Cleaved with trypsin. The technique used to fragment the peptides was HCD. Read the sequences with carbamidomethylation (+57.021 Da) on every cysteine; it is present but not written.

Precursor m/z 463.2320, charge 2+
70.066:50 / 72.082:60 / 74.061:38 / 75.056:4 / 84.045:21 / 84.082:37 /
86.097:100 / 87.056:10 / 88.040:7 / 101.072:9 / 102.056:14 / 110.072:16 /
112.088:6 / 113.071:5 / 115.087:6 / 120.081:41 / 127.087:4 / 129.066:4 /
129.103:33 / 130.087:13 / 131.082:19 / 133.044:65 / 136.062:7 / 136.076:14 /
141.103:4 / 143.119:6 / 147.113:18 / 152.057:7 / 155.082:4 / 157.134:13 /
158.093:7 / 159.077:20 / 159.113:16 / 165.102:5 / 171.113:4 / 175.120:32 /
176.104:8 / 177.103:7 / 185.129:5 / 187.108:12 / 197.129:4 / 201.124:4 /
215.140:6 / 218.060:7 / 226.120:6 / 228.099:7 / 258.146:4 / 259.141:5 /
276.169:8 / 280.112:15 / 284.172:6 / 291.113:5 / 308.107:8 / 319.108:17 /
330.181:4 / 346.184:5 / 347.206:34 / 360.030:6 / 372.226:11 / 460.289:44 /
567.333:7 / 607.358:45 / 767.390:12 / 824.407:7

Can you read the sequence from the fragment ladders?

For the precursor at m/z 463.2320 in charge state 2+, the neutral mass is 924.449 Da.

Beginning at water plus a proton (19.018), read the y ions from the C-terminus:
y1 175.120: +156.102 = R
y2 276.169: +101.049 = T
y3 347.206: +71.037 = A
y4 460.289: +113.083 = L/I
y5 607.358: +147.069 = F
y6 767.390: +160.032 = C(+57.02)
y7 824.407: +57.017 = G
Spacing between the final y ion and MH+: 101.05 = T

Series: b; read from: N-terminus; start: a proton (1.007):
b2 159.077: +158.070 = a gap (could be A + S, or G + T, in either order)
b3 319.108: +160.031 = C(+57.02)

The matching peptide is TGCFIATR; 924.449 Da is its calculated mass. The ladders do not distinguish L from I.

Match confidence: near certain
Peak assignments: y1 = 175.120, y2 = 276.169, y3 = 347.206, y4 = 460.289, y5 = 607.358, y6 = 767.390, y7 = 824.407, b2 = 159.077, b3 = 319.108, y1-NH3 = 158.093, y2-NH3 = 259.141, y3-NH3 = 330.181, a1 = 74.061, a2 = 131.082, a3 = 291.113, internal IA-CO = 157.134, internal IA = 185.129, internal GC = 218.060, internal CF-CO = 280.112, internal CF = 308.107, imm(L/I) = 86.097, imm(R-NH3) = 112.088, imm(F) = 120.081, imm(C(cam)) = 133.044